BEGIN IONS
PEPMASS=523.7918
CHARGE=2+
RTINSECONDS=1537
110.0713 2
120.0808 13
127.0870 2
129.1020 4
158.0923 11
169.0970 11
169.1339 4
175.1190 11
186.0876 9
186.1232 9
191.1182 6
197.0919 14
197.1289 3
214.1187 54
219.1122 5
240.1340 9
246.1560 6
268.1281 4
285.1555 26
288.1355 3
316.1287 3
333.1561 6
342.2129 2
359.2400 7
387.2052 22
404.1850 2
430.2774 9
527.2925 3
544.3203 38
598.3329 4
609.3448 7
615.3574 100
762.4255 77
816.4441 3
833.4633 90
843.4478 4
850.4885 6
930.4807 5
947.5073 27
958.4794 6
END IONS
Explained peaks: 175.1190 is y1 +R, 246.1560 is y2 +A, 359.2400 is y3 +L, 430.2774 is y4 +A, 544.3203 is y5 +N, 615.3574 is y6 +A, 762.4255 is y7 +F, 833.4633 is y8 +A, 947.5073 is y9 +N, 214.1187 is b2 +VN, 285.1555 is b3 +A, 158.0923 is y1-17, 342.2129 is y3-17, 527.2925 is y5-17, 598.3329 is y6-17, 816.4441 is y8-17, 930.4807 is y9-17, 197.0919 is b2-17, 268.1281 is b3-17, 186.1232 is a2, 186.0876 is int(NA), 191.1182 is int(AF-28), 219.1122 is int(AF), 333.1561 is int(NAF), 120.0808 is immonium F
Interpretation: VNAFANALAR
Probability: 0.99
Could also be: none
Precursor error: +2.1 ppm; Intensity explained: 86%; Backbone bonds with an ion: 9 of 9; Source protein: Galactokinase (Amuc_0969, B2UQR6); Location: 280-289; Species: Akkermansia muciniphila; Precursor neutral mass: 1045.569 Da

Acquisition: Organism of origin: Akkermansia muciniphila ATCC BAA-835. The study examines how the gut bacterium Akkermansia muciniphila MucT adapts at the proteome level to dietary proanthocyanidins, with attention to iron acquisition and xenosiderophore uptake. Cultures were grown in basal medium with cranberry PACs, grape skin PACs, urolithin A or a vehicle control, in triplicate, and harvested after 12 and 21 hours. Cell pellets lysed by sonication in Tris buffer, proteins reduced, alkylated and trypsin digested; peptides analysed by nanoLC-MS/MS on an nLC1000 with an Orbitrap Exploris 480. Experimental condition: strain: MucT (ATCC BAA-835); material: cells; medium: basal medium; treatment: vehicle control; time: 21 h. Proteolysis: trypsin. Mass spectrometer: Orbitrap Exploris 480. Fragmentation method: HCD.